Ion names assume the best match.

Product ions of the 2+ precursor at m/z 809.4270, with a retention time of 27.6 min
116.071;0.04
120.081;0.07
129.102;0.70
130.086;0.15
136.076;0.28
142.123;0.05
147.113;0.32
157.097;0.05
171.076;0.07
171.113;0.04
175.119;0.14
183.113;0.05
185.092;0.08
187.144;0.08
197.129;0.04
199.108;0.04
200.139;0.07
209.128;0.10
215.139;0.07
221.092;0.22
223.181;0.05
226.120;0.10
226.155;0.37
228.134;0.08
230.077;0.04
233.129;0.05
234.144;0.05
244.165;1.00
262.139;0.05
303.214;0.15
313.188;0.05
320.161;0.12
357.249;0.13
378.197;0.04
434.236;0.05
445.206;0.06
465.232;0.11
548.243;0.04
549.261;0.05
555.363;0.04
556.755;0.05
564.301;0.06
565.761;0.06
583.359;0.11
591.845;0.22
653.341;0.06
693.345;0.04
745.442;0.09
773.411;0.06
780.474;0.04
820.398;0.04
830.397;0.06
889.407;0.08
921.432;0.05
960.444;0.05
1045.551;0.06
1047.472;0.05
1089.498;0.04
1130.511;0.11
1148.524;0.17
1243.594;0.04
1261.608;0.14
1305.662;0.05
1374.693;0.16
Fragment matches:
ion	m/z
y2	244.17
y1-H2O	129.10
b2	226.16
y1	147.11
immonium Y	136.08
b11	1148.52
b13	1374.69
y1-NH3	130.09
b12	1261.61
y3	357.25
b11-H2O	1130.51
b2-NH3	209.13
internal TI-CO	187.14
b8	889.41
internal PS	185.09
internal TI	215.14
b11-H2O++	565.76
y12++	653.34
b8++	445.21
y10	1045.55
b3	313.19
b9	960.44
internal PS-CO	157.10
b10	1047.47
y12	1305.66
internal TI-H2O	197.13
internal ND	230.08
b12-H2O	1243.59
Proposed peptides:
#1 KPSPYSNDASTILPK	very strong, 99%
PTMs: none | Elemental formula: C72H116N18O24 | Calculated mass: 1616.8410 Da | Precursor error: -1.0 ppm | Share of listed intensity explained: 63% | Cleavages seen: 10 of 14 | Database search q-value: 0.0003 | Precursor neutral mass: 1616.839 Da | Residues the ladder does not order: K1-P2, P4-Y5, S6-D8

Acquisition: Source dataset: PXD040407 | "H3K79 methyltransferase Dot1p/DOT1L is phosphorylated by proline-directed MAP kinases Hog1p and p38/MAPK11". The biological source of the sample is Saccharomyces cerevisiae. Experimental condition: material: purified Dot1p protein (gel band). Digestion: trypsin. Spectra from Q Exactive HF.